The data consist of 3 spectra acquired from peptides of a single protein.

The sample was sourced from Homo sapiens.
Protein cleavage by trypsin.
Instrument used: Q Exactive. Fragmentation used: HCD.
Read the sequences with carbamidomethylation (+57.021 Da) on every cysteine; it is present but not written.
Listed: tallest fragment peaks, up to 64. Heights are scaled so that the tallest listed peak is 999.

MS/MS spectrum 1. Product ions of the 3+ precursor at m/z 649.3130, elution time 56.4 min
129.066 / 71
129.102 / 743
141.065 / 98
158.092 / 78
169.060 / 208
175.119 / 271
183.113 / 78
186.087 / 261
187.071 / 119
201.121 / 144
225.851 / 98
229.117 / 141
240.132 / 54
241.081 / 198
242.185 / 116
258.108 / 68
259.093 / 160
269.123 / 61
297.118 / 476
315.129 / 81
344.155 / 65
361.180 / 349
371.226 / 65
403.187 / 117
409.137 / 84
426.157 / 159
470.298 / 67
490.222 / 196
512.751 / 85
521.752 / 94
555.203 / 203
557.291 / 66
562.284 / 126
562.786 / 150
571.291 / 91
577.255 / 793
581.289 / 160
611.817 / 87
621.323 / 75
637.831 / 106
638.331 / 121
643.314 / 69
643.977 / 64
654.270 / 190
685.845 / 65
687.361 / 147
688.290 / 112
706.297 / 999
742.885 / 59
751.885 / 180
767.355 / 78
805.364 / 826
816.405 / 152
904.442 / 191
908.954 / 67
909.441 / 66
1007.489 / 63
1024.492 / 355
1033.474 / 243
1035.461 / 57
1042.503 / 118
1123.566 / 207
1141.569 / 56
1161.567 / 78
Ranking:
* EGQEEVLKEVVESEGER (0.99)
What each peak is:
158.09  y1-NH3
169.06  b2-H2O
175.12  y1
186.09  internal-GQ
187.07  b2
201.12  internal-EV-CO
229.12  internal-EV
241.08  internal-EE-H2O
242.19  internal-LK
258.11  internal-QE
259.09  internal-EE
297.12  b3-H2O
315.13  b3
344.16  y3-NH3
361.18  y3
371.23  internal-LKE
403.19  y7(2+)
426.16  b4-H2O
470.30  internal-EVLK
490.22  y4
512.75  b9-H2O(2+)
521.75  b9(2+)
555.20  b5-H2O
562.28  b10-H2O(2+)
562.79  b10-H2O(2+) 13C
571.29  b10(2+)
577.26  y5
581.29  y10(2+)
611.82  b11-H2O(2+)
637.83  y11(2+)
638.33  y11(2+) 13C
643.31  precursor-H2O(3+)
654.27  b6-H2O
687.36  y12(2+)
688.29  y6-H2O
706.30  y6
742.89  y13-H2O(2+)
751.89  y13(2+)
767.36  b7-H2O
805.36  y7
816.41  y14(2+)
904.44  y8
908.95  y16(2+)
1024.49  b9-H2O
1033.47  y9
1042.50  b9
1123.57  b10-H2O
1141.57  b10
1161.57  y10

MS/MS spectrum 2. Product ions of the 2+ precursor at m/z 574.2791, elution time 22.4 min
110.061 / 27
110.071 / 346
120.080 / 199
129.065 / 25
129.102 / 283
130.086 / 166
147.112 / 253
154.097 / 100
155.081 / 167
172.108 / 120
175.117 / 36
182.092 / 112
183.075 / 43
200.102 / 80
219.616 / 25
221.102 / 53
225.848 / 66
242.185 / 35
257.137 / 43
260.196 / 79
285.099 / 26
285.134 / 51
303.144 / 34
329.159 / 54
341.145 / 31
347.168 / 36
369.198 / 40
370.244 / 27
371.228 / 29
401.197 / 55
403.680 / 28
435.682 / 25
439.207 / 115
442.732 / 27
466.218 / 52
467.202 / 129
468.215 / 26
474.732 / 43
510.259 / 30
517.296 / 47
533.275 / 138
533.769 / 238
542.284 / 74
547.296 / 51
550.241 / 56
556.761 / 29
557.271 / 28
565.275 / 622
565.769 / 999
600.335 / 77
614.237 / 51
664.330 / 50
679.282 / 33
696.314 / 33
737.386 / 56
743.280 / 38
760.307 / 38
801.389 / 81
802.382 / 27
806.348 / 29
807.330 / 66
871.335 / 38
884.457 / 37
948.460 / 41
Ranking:
* QAFHM[+15.9949]EQLK (0.99)
What each peak is:
110.07  imm. H
120.08  imm. F
129.10  y1-H2O
130.09  y1-NH3
147.11  y1
172.11  a2
182.09  b2-H2O
183.08  b2-NH3
200.10  b2
242.19  y2-H2O
257.14  internal-FH-CO
260.20  y2
285.10  internal-HM[+15.9949]
285.13  internal-FH
329.16  b3-H2O
347.17  b3
369.20  y6-CH4SO(2+)
370.24  y3-H2O
371.23  y3-NH3
401.20  y6(2+)
435.68  b7-H2O(2+)
442.73  y7-CH4SO(2+)
466.22  b4-H2O
467.20  b4-NH3
474.73  y7(2+)
517.30  y4
542.28  precursor-CH4SO(2+)
565.28  precursor-H2O(2+)
565.77  precursor-NH3(2+)
600.34  y5-CH4SO
614.24  b5-NH3
664.33  y5
737.39  y6-CH4SO
743.28  b6-NH3
760.31  b6
801.39  y6
871.34  b7-NH3
884.46  y7-CH4SO
948.46  y7

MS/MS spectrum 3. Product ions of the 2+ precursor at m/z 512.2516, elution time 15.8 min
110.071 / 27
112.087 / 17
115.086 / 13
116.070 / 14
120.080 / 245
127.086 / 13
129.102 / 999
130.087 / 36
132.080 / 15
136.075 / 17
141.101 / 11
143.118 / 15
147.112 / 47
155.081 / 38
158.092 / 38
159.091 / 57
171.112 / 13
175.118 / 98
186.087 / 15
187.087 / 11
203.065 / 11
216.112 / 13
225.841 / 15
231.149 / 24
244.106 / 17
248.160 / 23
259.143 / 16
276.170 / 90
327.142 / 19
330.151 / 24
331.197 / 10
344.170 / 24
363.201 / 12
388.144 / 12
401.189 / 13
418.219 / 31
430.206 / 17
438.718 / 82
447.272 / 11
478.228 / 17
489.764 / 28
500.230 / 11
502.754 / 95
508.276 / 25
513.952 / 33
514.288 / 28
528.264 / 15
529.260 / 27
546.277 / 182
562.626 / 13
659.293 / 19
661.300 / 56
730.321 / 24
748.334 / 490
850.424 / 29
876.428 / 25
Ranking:
* FKSDQGWR (0.99)
What each peak is:
112.09  imm. R-NH3
120.08  imm. F
158.09  y1-NH3
159.09  imm. W
175.12  y1
186.09  internal-QG
203.07  internal-SD
216.11  internal-GW-CO
244.11  internal-GW
259.14  b2-NH3
276.17  b2
344.17  y2-NH3
363.20  b3
388.14  internal-SDQG
401.19  y3-NH3
418.22  y3
430.21  y7-NH3(2+)
438.72  y7(2+)
478.23  b4
528.26  y4-H2O
546.28  y4
661.30  y5
730.32  y6-H2O
748.33  y6
876.43  y7

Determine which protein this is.
SWI/SNF complex subunit SMARCC2 (SMARCC2, Q8TAQ2).

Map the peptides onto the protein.
FKSDQGWR (100-107), EGQEEVLKEVVESEGER (829-845), QAFHMEQLK (932-940).

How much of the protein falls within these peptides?
In residues: 34 of 1214, or 3%.